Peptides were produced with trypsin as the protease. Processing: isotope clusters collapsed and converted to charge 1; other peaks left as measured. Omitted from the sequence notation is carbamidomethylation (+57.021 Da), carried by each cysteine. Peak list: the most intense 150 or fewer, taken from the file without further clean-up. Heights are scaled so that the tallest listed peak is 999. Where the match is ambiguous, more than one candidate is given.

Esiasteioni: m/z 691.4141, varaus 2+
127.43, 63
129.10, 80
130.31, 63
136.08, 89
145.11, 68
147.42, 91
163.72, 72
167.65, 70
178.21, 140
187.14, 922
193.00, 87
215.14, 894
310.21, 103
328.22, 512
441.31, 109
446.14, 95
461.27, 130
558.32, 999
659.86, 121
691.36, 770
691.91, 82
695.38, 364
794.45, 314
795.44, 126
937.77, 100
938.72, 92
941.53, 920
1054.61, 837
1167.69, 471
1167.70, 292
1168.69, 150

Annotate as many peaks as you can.
461.27 -> y4, 558.32 -> y5 +P, 695.38 -> y6 +H, 794.45 -> y7 +V, 941.53 -> y8 +F, 1054.61 -> y9 +L, 1167.69 -> y10 +L, 215.14 -> b2 +TL, 328.22 -> b3 +L, 441.31 -> b4 +L, 129.10 -> y1-H2O, 310.21 -> b3-H2O, 187.14 -> a2, 1168.69 -> y10 13C

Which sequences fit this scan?
TLLLFVHPSQVK [very high, 99%]

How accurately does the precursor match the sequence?
With a calculated m/z of 691.4137, the error comes to +0.5 ppm.

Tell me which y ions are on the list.
y4, y5, y6, y7, y8, y9 and y10.